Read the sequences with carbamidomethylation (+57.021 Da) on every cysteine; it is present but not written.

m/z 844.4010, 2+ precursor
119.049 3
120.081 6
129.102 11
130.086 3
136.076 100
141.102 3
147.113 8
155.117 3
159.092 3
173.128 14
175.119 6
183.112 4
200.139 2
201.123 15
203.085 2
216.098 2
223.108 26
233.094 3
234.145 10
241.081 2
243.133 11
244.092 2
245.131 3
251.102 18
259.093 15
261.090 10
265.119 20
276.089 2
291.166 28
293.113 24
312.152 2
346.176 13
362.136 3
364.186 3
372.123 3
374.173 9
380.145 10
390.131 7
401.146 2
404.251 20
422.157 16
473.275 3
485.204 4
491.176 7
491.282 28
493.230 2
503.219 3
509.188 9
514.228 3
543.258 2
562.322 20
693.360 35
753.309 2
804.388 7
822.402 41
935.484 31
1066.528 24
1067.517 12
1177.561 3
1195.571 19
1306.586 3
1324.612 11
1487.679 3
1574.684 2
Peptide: ISYEEMLEMASLGSK (0.99)
Theoretical neutral mass: 1686.7845 Da | Cleavages seen: 13 of 14 | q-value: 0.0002 | Protein match: Aspartokinase (SAMN04488557_3642, A0A1I7NUD3)
Fragment annotation:
| m/z | ion |
|---|---|
| 147.113 | y1 |
| 234.145 | y2 |
| 291.166 | y3 |
| 404.251 | y4 |
| 491.282 | y5 |
| 562.322 | y6 |
| 693.360 | y7 |
| 822.402 | y8 |
| 935.484 | y9 |
| 1066.528 | y10 |
| 1195.571 | y11 |
| 1324.612 | y12 |
| 1487.679 | y13 |
| 201.123 | b2 |
| 364.186 | b3 |
| 493.230 | b4 |
| 753.309 | b6 |
| 129.102 | y1-H2O |
| 130.086 | y1-NH3 |
| 473.275 | y5-H2O |
| 804.388 | y8-H2O |
| 1177.561 | y11-H2O |
| 183.112 | b2-H2O |
| 346.176 | b3-H2O |
| 173.128 | a2 |
| 203.085 | internal MA |
| 223.108 | internal SY-CO |
| 233.094 | internal EM-CO |
| 241.081 | internal EE-H2O |
| 243.133 | internal LE |
| 245.131 | internal ML |
| 251.102 | internal SY |
| 259.093 | internal EE |
| 261.090 | internal EM |
| 265.119 | internal YE-CO |
| 293.113 | internal YE |
| 362.136 | internal SYE-H2O |
| 372.123 | internal EEM-H2O |
| 374.173 | internal EML |
| 380.145 | internal SYE |
| 390.131 | internal EEM |
| 422.157 | internal YEE |
| 503.219 | internal EEML |
| 509.188 | internal SYEE |
| 136.076 | imm Y |

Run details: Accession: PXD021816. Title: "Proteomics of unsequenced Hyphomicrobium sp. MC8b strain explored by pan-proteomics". In terms of species, the sample is from Hyphomicrobium sp. MC8b. Conditions of this sample: strain: MC8b; material: cells; medium: mineral minimal medium; time: exponential phase; genome: PRJEB40967. Proteins were subjected to digestion with trypsin. Note that the instrument was Q Exactive HF.